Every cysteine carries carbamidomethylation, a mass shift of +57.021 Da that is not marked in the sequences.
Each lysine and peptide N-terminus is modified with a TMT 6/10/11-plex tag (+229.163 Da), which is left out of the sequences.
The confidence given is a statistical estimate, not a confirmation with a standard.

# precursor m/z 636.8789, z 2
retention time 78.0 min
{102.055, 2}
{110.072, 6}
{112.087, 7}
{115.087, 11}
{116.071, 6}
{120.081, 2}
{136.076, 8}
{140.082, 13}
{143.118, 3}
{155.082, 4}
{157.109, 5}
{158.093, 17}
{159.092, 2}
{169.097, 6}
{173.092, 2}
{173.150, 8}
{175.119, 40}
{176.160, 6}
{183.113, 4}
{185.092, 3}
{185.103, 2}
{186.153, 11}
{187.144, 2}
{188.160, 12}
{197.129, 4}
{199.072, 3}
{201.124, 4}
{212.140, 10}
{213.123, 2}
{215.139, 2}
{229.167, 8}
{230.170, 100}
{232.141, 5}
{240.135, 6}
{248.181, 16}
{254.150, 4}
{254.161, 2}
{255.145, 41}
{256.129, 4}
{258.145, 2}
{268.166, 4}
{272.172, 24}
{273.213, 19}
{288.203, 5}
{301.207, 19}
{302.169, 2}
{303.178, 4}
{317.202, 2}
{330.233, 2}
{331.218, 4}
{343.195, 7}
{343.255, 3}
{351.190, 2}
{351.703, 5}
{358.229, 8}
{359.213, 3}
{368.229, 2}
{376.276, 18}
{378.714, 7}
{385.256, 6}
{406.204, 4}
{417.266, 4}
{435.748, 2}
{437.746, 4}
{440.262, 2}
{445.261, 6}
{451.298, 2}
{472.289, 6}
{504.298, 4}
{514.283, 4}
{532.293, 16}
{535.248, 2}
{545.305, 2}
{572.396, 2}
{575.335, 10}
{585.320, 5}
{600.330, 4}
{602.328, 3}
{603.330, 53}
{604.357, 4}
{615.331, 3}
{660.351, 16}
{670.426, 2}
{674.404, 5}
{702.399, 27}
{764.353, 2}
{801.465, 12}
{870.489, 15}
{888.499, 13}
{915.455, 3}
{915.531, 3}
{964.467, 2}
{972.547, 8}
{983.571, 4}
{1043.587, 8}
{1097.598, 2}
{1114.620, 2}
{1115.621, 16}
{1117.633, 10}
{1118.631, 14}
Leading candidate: AGSSAVVSLPR
Match confidence: 99%
Lower-ranked matches: -
Calculated monoisotopic mass: 1271.7400 Da; Explained intensity: 60%; Bonds covered: 10 of 10; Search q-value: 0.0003; Neutral mass: 1271.743 Da
Peak labels: y1 (175.119), y2 (272.172), y3 (385.256), y4 (472.289), y6 (670.426), y9 (915.531), y10 (972.547), b1 (301.207), b2 (358.229), b3 (445.261), b4 (532.293), b5 (603.330), b6 (702.399), b7 (801.465), b8 (888.499), y1-H2O (157.109), y1-NH3 (158.093), y2-H2O (254.161), y2-NH3 (255.145), y3-NH3 (368.229), b4-H2O (514.283), b5-H2O (585.320), b8-H2O (870.489), b9-H2O (983.571), a1 (273.213), a2 (330.233), a3 (417.266), a4 (504.298), a5 (575.335), a6 (674.404), int. SL-H2O (183.113), int. SL (201.124), int. SAV-H2O (240.135), int. SAV (258.145), R-NH3 immonium (112.087), tag ion (230.170)

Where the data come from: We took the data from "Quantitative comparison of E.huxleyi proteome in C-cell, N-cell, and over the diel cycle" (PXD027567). The sample was sourced from Emiliania huxleyi. Digested with trypsin. Precursors were fragmented using HCD; instrument: Q Exactive HF.